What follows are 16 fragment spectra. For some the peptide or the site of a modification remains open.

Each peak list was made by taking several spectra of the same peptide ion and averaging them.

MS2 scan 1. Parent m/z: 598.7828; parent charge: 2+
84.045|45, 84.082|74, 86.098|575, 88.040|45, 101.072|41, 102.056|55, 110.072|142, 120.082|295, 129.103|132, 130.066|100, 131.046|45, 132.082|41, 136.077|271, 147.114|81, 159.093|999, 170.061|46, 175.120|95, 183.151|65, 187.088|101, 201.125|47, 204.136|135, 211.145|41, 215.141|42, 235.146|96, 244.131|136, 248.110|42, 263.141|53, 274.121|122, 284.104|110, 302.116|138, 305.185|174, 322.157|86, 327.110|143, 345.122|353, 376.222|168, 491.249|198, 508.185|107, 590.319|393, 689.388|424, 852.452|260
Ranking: {"[Carbamyl]-DWYVVDATGK": 0.99}
Intensity explained: 64%; Bond coverage: 8 of 9
Interpreted peaks:
m/z 84.082: immonium K-NH3
m/z 88.040: immonium D
m/z 129.103: y1-H2O
m/z 131.046: a1
m/z 136.077: immonium Y
m/z 147.114: y1
m/z 159.093: immonium W
m/z 204.136: y2
m/z 235.146: internal-YV-CO
m/z 263.141: internal-YV
m/z 305.185: y3
m/z 327.110: b2-H2O
m/z 345.122: b2
m/z 376.222: y4
m/z 491.249: y5
m/z 508.185: b3
m/z 590.319: y6
m/z 689.388: y7
m/z 852.452: y8

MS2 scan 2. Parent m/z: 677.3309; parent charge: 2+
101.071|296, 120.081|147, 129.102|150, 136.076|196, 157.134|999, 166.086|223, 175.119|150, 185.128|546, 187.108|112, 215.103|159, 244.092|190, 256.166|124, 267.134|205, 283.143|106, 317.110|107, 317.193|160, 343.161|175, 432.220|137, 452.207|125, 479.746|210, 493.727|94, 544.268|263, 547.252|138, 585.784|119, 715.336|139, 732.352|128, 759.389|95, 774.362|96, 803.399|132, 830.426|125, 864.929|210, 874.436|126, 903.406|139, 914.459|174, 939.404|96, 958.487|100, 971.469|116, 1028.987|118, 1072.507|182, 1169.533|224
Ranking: {"AIATAH[Carbamidomethyl]HAQETF": 0.75, "AIATAHH[Carbamidomethyl]AQETF": 0.20}
Same sequence; the site is what is uncertain.
Interpreted peaks (first sequence):
m/z 101.071: immonium Q
m/z 120.081: immonium F
m/z 157.134: a2
m/z 166.086: y1
m/z 185.128: b2
m/z 256.166: b3
m/z 267.134: y2
m/z 479.746: b9²⁺
m/z 544.268: b10²⁺
m/z 585.784: b11-H2O²⁺
m/z 759.389: b7
m/z 830.426: b8
m/z 958.487: b9
m/z 1169.533: y10

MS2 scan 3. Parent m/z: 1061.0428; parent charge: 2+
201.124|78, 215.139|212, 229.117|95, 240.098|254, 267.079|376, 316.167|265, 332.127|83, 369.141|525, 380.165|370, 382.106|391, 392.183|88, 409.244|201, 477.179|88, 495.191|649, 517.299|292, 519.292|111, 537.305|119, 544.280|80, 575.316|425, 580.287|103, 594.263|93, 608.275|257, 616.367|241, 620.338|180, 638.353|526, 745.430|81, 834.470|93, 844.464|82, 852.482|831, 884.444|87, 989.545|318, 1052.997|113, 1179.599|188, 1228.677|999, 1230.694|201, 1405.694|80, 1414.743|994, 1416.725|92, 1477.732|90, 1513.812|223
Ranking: {"LDYCLVGEPSSIEVVGDVVK": 0.90}
Intensity explained: 49%; Bond coverage: 8 of 19
Interpreted peaks:
m/z 201.124: a2
m/z 229.117: b2
m/z 316.167: internal-CLV
m/z 380.165: internal-YCL
m/z 382.106: internal-DYC
m/z 392.183: b3
m/z 477.179: b4-H2O
m/z 495.191: b4
m/z 517.299: y5
m/z 580.287: a5
m/z 608.275: b5
m/z 616.367: y6
m/z 1228.677: y12
m/z 1414.743: y14
m/z 1513.812: y15

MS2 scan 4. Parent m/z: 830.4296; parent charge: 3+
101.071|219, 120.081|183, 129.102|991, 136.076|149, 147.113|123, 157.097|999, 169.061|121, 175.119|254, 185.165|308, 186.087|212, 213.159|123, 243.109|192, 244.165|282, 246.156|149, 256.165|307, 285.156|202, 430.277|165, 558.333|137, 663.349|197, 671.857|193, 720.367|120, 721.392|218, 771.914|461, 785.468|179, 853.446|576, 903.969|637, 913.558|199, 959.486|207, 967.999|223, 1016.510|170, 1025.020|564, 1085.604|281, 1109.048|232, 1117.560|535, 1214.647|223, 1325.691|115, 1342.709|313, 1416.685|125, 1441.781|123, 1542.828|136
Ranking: {"[Carbamyl]-LVGQNQTYTVQEGDKNLQAIAR": 0.99}
Intensity explained: 88%; Bond coverage: 17 of 21
Interpreted peaks:
m/z 101.071: immonium Q
m/z 129.102: a1
m/z 136.076: immonium Y
m/z 157.097: b1
m/z 175.119: y1
m/z 186.087: internal-GQ
m/z 243.109: internal-QN
m/z 246.156: y2
m/z 256.165: b2
m/z 285.156: internal-VGQ
m/z 430.277: y4
m/z 558.333: y5
m/z 663.349: y12-NH3²⁺
m/z 671.857: y12²⁺
m/z 721.392: y13²⁺
m/z 771.914: y14²⁺
m/z 785.468: y7
m/z 853.446: y15²⁺
m/z 903.969: y16²⁺
m/z 913.558: y8
m/z 959.486: y17-NH3²⁺
m/z 967.999: y17²⁺
m/z 1016.510: y18-NH3²⁺
m/z 1025.020: y18²⁺
m/z 1085.604: y10
m/z 1109.048: y20-NH3²⁺
m/z 1117.560: y20²⁺
m/z 1214.647: y11
m/z 1325.691: y12-NH3
m/z 1342.709: y12
m/z 1441.781: y13
m/z 1542.828: y14

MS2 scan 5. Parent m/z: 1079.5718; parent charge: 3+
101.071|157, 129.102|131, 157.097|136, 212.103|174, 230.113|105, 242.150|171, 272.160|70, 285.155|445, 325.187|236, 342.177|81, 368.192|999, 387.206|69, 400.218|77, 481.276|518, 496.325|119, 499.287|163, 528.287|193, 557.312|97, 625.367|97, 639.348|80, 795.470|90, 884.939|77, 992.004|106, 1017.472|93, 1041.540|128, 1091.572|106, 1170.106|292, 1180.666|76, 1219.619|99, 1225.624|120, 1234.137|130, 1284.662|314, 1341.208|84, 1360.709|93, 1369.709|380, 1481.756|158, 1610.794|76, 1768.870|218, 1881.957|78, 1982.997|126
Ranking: {"[Carbamyl]-LQTLGLTQGTVVTISAEGEDEQKAVEHLVK": 0.99}
Intensity explained: 84%; Bond coverage: 17 of 29
Interpreted peaks:
m/z 101.071: immonium Q
m/z 129.102: a1
m/z 157.097: b1
m/z 212.103: internal-QT-H2O
m/z 230.113: internal-QT
m/z 272.160: internal-TLG
m/z 285.155: b2
m/z 368.192: b3-H2O
m/z 400.218: internal-QTLG
m/z 481.276: b4-H2O
m/z 496.325: y4
m/z 499.287: b4
m/z 625.367: y5
m/z 639.348: y11-H2O²⁺
m/z 795.470: y7
m/z 884.939: y16²⁺
m/z 992.004: y18²⁺
m/z 1041.540: y19²⁺
m/z 1170.106: y22²⁺
m/z 1180.666: y10
m/z 1225.624: y23-NH3²⁺
m/z 1234.137: y23²⁺
m/z 1284.662: y24²⁺
m/z 1341.208: y25²⁺
m/z 1360.709: y26-H2O²⁺
m/z 1369.709: y26²⁺
m/z 1481.756: y13
m/z 1610.794: y14
m/z 1768.870: y16
m/z 1881.957: y17
m/z 1982.997: y18

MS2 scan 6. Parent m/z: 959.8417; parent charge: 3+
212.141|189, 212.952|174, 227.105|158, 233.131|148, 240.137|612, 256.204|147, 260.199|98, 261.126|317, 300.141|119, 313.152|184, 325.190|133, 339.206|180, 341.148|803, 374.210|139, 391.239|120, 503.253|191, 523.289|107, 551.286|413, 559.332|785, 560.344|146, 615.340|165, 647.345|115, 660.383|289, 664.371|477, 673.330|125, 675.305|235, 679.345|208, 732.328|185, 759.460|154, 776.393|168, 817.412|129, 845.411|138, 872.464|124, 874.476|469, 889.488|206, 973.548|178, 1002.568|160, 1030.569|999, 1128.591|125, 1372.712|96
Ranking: {"[Carbamidomethyl]-AGAAWGVDPQLITAIIAIESGGNPNAVSK": 0.35, "AGAAWGVDPQLITAIIAIE[Carbamidomethyl]SGGNPNAVSK": 0.15, "HRAEGLVSLSSLTGQHGVMQVRMDLR": 0.15, "AGAAWGVD[Carbamidomethyl]PQLITAIIAIESGGNPNAVSK": 0.05, "another sequence or form": 0.30}
Interpreted peaks (first sequence):
m/z 615.340: y6
m/z 874.476: y26³⁺

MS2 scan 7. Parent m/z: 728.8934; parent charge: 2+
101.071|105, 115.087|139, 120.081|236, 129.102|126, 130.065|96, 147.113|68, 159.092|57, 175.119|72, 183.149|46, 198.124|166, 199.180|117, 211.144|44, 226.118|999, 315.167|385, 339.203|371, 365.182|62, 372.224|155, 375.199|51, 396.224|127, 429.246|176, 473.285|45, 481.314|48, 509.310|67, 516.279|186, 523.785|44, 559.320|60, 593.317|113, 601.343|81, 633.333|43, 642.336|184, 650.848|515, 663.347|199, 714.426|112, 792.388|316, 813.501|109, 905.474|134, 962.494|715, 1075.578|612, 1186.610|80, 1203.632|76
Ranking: {"[Carbamyl]-LPQLGIEFSGPGAK": 0.99}
Intensity explained: 79%; Bond coverage: 11 of 13
Interpreted peaks:
m/z 101.071: immonium Q
m/z 120.081: immonium F
m/z 129.102: a1
m/z 147.113: y1
m/z 198.124: internal-PQ-CO
m/z 226.118: internal-PQ
m/z 339.203: internal-PQL
m/z 365.182: b3-NH3
m/z 372.224: y4
m/z 396.224: internal-PQLG
m/z 429.246: y5
m/z 509.310: internal-PQLGI
m/z 516.279: y6
m/z 593.317: y12-H2O²⁺
m/z 642.336: y13-NH3²⁺
m/z 650.848: y13²⁺
m/z 663.347: y7
m/z 792.388: y8
m/z 905.474: y9
m/z 962.494: y10
m/z 1075.578: y11
m/z 1186.610: y12-NH3
m/z 1203.632: y12

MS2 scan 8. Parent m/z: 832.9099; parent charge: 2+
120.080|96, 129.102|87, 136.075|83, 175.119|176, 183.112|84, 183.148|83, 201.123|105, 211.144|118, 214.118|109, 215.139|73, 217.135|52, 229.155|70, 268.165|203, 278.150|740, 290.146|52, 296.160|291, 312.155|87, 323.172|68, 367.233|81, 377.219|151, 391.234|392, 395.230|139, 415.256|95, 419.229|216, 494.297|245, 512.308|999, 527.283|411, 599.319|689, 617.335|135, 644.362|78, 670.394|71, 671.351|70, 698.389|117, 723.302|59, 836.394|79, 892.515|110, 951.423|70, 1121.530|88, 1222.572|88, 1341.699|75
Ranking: {"ISELTGLDLGNFDDR": 0.90}
Intensity explained: 14%; Bond coverage: 8 of 14
Interpreted peaks:
m/z 120.080: immonium F
m/z 175.119: y1
m/z 183.112: b2-H2O
m/z 201.123: b2
m/z 290.146: y2
m/z 312.155: b3-H2O
m/z 723.302: y6
m/z 836.394: y7
m/z 951.423: y8
m/z 1121.530: y10
m/z 1222.572: y11

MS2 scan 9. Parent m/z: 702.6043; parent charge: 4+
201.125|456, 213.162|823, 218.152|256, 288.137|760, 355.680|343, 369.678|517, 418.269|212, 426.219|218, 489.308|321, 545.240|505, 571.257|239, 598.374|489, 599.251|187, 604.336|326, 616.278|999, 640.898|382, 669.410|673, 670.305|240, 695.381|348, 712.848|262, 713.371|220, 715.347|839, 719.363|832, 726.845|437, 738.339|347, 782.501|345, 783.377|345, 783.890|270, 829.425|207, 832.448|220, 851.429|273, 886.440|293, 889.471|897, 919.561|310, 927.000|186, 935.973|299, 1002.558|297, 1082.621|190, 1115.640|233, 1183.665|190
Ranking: {"GKFM[Oxidation]QEAVPEGTGAMAAIIGLDDASIAK": 0.50, "GKFMQEAVPEGTGAM[Oxidation]AAIIGLDDASIAK": 0.40}
Same sequence; the site is what is uncertain.
Interpreted peaks (first sequence):
m/z 201.125: y2-NH3
m/z 218.152: y2
m/z 418.269: y4
m/z 489.308: y5
m/z 604.336: y6
m/z 719.363: y7
m/z 832.448: y8
m/z 889.471: y9
m/z 1002.558: y10
m/z 1115.640: y11

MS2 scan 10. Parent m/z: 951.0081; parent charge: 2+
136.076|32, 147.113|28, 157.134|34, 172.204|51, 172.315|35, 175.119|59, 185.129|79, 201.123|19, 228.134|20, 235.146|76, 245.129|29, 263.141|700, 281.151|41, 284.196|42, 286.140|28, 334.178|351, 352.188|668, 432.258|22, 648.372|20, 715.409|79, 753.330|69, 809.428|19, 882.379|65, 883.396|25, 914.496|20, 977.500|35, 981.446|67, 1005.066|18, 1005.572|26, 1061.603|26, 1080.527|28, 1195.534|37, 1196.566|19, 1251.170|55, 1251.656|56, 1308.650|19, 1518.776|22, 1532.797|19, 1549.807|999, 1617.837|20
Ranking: {"ALVVDDEF[Deamidated]HLIGMITVK": 0.90}
Intensity explained: 6%; Bond coverage: 5 of 16
Interpreted peaks:
m/z 147.113: y1
m/z 157.134: a2
m/z 185.129: b2
m/z 284.196: b3
m/z 648.372: y6
m/z 809.428: y14²⁺
m/z 1518.776: y13
m/z 1617.837: y14

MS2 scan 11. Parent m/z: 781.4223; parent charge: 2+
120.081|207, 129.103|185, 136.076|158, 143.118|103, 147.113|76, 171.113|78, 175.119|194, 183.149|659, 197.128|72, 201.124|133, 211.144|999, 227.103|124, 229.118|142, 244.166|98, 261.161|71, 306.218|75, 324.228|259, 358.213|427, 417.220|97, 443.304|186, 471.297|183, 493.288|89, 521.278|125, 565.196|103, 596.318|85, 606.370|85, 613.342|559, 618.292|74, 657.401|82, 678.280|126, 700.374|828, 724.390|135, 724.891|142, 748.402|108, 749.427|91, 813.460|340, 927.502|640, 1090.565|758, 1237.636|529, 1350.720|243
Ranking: {"LPLF[Deamidated]YNLSPVNQR": 0.99}
Intensity explained: 63%; Bond coverage: 9 of 12
Interpreted peaks:
m/z 120.081: immonium F
m/z 136.076: immonium Y
m/z 175.119: y1
m/z 183.149: a2
m/z 197.128: internal-PV
m/z 201.124: internal-LS
m/z 211.144: b2
m/z 306.218: b3-H2O
m/z 324.228: b3
m/z 417.220: y3
m/z 596.318: y5-NH3
m/z 613.342: y5
m/z 700.374: y6
m/z 813.460: y7
m/z 927.502: y8
m/z 1090.565: y9

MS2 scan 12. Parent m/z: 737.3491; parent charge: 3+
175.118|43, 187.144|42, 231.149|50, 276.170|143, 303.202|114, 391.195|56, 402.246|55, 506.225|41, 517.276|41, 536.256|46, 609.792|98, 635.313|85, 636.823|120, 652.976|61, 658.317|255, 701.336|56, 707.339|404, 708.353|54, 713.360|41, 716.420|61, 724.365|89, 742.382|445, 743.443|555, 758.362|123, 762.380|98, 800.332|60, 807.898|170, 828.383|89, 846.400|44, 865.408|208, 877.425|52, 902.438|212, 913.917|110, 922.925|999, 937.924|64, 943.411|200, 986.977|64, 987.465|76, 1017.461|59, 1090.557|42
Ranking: {"FKDDVNEVRNGM[Carbamyl]EC[Carbamidomethyl]GIGVK": 0.90}
Intensity explained: 8%; Bond coverage: 5 of 18
Interpreted peaks:
m/z 276.170: b2
m/z 303.202: y3
m/z 391.195: b3
m/z 506.225: b4
m/z 762.380: y7

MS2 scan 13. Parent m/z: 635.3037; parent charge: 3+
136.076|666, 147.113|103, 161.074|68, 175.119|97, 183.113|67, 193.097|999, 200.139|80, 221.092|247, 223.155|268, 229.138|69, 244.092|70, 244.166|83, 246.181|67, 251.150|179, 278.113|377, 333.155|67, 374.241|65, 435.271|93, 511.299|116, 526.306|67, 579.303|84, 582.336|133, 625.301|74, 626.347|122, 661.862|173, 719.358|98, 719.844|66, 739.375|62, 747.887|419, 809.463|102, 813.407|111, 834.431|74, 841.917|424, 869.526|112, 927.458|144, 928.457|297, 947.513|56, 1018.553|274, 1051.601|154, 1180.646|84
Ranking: {"GYGMGDAAEGK[Carboxymethyl]NIAHQVK": 0.99}
Intensity explained: 44%; Bond coverage: 8 of 17
Interpreted peaks:
m/z 136.076: immonium Y
m/z 147.113: y1
m/z 193.097: a2
m/z 221.092: b2
m/z 244.092: internal-GDA
m/z 246.181: y2
m/z 278.113: b3
m/z 374.241: y3
m/z 511.299: y4
m/z 582.336: y5
m/z 739.375: y14-H2O²⁺
m/z 809.463: y7

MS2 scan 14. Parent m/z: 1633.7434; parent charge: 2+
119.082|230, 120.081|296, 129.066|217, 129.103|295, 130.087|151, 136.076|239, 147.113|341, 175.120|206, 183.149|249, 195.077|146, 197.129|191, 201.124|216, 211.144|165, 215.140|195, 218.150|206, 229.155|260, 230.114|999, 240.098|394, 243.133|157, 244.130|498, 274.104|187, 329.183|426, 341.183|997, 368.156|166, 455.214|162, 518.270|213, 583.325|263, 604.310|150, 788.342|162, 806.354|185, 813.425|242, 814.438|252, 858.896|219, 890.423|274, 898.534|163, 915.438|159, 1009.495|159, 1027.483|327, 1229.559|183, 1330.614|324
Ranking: {"TQVMTMGGM[Oxidation]VEQQLSDAITAMHNQDSDLAK": 0.60, "TQVMTM[Oxidation]GGMVEQQLSDAITAMHNQDSDLAK": 0.20, "TQVM[Oxidation]TMGGMVEQQLSDAITAMHNQDSDLAK": 0.05}
Same sequence; the site is what is uncertain.
Interpreted peaks (first sequence):
m/z 129.103: y1-H2O
m/z 130.087: y1-NH3
m/z 147.113: y1
m/z 201.124: y2-NH3
m/z 218.150: y2
m/z 230.114: b2
m/z 274.104: internal-SDA
m/z 329.183: b3
m/z 788.342: b8-H2O
m/z 806.354: b8
m/z 858.896: y16²⁺
m/z 890.423: y8
m/z 915.438: y17²⁺
m/z 1027.483: y9
m/z 1229.559: y11
m/z 1330.614: y12

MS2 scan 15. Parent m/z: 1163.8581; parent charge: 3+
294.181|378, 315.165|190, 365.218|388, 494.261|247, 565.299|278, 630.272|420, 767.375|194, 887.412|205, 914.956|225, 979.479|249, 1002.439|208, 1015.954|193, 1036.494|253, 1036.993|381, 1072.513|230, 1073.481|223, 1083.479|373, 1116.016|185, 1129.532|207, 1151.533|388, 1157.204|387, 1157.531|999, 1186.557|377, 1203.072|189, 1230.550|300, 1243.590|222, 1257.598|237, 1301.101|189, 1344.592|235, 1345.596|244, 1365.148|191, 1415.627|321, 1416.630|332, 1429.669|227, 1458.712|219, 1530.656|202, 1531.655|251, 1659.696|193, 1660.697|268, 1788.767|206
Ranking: {"DEADEKDAIAT[HexNAc]VNKQEDANFSNNAMAEAFK": 0.30, "DEADEKDAIATVNKQEDANFSNN[HexNAc]AMAEAFK": 0.10, "DEADEKDAIATVNKQEDANFSN[HexNAc]NAMAEAFK": 0.05, "DEADEKDAIATVN[HexNAc]KQEDANFSNNAMAEAFK": 0.05, "another sequence or form": 0.50}
Same sequence; the site is what is uncertain.
Interpreted peaks (first sequence):
m/z 294.181: y2
m/z 365.218: y3
m/z 494.261: y4
m/z 565.299: y5
m/z 767.375: y7
m/z 1344.592: b11-H2O
m/z 1345.596: b11-H2O isotope

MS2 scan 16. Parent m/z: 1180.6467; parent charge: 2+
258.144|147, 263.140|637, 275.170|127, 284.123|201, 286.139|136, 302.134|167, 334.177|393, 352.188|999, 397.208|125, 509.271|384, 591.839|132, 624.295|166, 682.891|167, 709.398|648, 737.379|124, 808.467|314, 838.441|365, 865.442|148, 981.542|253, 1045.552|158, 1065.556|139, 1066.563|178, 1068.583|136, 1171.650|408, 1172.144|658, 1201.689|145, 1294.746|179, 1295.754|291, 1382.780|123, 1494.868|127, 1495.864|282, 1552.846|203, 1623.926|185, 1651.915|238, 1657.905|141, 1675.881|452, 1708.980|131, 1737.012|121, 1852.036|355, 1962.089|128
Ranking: {"RPQVLDVPYLLSIQ[Deamidated]LDSFQK": 0.90}
Intensity explained: 53%; Bond coverage: 9 of 19
Interpreted peaks:
m/z 258.144: y2-NH3
m/z 275.170: y2
m/z 509.271: y4
m/z 624.295: y5
m/z 682.891: b12-NH3²⁺
m/z 709.398: b6
m/z 737.379: y6
m/z 808.467: b7
m/z 981.542: y17-NH3²⁺
m/z 1045.552: y18-NH3²⁺
m/z 1066.563: y9
m/z 1068.583: b9
m/z 1171.650: p-H2O²⁺
m/z 1172.144: p-NH3²⁺
m/z 1294.746: b11
m/z 1494.868: b13
m/z 1552.846: y13
m/z 1623.926: b14
m/z 1651.915: y14
m/z 1708.980: a15
m/z 1737.012: b15
m/z 1852.036: b16
m/z 1962.089: y17-NH3

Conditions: Origin (species): Escherichia coli. The technique used to fragment the peptides was HCD.